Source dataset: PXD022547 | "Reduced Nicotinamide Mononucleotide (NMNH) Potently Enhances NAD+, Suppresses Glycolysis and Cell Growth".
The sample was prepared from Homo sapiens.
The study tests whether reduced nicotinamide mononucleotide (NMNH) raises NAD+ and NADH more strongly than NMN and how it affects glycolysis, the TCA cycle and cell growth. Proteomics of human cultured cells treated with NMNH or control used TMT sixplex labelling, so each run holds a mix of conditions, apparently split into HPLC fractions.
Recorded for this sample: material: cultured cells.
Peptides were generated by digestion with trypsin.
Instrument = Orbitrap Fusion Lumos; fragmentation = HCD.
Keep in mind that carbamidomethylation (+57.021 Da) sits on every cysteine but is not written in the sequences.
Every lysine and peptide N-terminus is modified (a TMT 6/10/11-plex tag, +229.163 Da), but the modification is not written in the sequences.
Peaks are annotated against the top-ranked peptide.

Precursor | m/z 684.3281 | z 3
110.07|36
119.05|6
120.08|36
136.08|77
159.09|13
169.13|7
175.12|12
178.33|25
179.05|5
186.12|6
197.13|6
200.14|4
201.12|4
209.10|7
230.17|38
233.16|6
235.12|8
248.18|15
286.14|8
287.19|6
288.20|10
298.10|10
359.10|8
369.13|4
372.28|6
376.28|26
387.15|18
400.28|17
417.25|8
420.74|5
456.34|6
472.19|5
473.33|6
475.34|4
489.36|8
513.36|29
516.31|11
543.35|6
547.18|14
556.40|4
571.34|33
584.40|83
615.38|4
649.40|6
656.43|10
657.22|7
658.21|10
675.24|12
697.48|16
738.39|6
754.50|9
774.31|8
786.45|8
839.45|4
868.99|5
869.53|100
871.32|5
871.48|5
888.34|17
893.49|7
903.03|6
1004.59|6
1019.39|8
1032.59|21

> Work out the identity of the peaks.
Imm-H: 110.07
Imm-Y: 136.08
y1: 179.05
HA internal: 209.10
whole tag: 230.17
LGD internal: 286.14
b1: 287.19
CH internal: 298.10
y3-H2O: 369.13
a2: 372.28
y3: 387.15
b2: 400.28
b3: 513.36
y4: 547.18
a4: 556.40
b4: 584.40
y5-NH3: 658.21
y5: 675.24
b5: 697.48
b6: 754.50
y6: 774.31
b7: 869.53
y7-NH3: 871.32
y7: 888.34
y8: 1019.39
b8: 1032.59

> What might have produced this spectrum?
GLLALGDYMNVQCHAC, probability 99%

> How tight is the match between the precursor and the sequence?
Computed m/z 684.3285, giving -0.6 ppm error.

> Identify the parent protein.
Eukaryotic initiation factor 4A-III (EIF4A3, P38919), residues 125 to 140.